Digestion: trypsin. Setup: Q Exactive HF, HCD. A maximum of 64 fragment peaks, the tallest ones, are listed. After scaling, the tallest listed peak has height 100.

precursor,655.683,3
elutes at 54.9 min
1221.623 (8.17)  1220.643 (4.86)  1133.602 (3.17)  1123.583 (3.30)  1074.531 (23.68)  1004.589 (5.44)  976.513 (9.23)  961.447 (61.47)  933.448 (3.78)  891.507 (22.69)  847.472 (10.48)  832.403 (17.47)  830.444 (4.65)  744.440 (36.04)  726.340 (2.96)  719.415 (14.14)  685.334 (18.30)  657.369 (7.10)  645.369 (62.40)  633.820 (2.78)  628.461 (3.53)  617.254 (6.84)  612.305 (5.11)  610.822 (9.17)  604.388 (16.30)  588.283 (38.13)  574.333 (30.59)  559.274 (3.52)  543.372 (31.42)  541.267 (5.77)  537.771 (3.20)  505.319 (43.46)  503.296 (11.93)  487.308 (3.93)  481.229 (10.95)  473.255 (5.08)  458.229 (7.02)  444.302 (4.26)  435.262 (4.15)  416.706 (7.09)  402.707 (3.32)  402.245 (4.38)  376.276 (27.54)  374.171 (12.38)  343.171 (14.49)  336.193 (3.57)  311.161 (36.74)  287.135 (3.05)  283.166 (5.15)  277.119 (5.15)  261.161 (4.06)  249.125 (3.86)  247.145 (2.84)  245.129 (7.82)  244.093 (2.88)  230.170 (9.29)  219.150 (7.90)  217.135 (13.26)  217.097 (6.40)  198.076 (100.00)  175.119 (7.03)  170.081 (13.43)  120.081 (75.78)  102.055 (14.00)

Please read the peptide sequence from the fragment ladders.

At charge 3+, a precursor m/z of 655.683 gives a neutral mass of 1964.027 Da.

y ions, from the C-terminus, starting at water plus a proton (19.018):
y1 175.119: +156.101 = R
y3 402.245: +227.126 = a gap consistent with A + R, or L/I + N, or Q + V
y4 503.296: +101.051 = T
y5 574.333: +71.037 = A
y6 645.369: +71.036 = A
y7 744.440: +99.071 = V
y8 891.507: +147.067 = F
y9 1004.589: +113.082 = L/I
Difference between MH+ and the last y ion: 960.45 = an unresolved gap

The b ions, taken from the N-terminus, build up from a proton (1.007):
b2 473.255: +472.248 = a gap consistent with D + Q, or E + N, or G + W, after taking off the terminal +229.16
b3 588.283: +115.028 = D
b4 685.334: +97.051 = P
b5 832.403: +147.069 = F
b6 961.447: +129.044 = E
b7 1074.531: +113.084 = L/I

These singly charged ions give only part of the sequence: {472.248}DPFELFVAAT{227.126}R. Any L could be I.

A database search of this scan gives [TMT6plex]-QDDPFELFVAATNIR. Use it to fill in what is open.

- [TMT6plex]-QD: calculated 472.248, observed 472.248
- NI: calculated 227.127, observed 227.126
Its calculated mass is 1964.021 Da, and the precursor gives 1964.027.

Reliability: confident
Fragment matches:
immonium E 102.06
immonium F 120.08
y1 175.12
int(PF-CO) 217.14
int(FV-CO) 219.15
intact tag 230.17
int(PF) 245.13
int(FV) 247.15
int(FE-CO) 249.13
int(LF) 261.16
int(FE) 277.12
int(ATN) 287.14
int(PFE) 374.17
y3 402.25
b2 473.26
y4 503.30
y5 574.33
b3 588.28
y6 645.37
b4 685.33
y7 744.44
b5 832.40
y8 891.51
a6 933.45
b6 961.45
y9 1004.59
b7 1074.53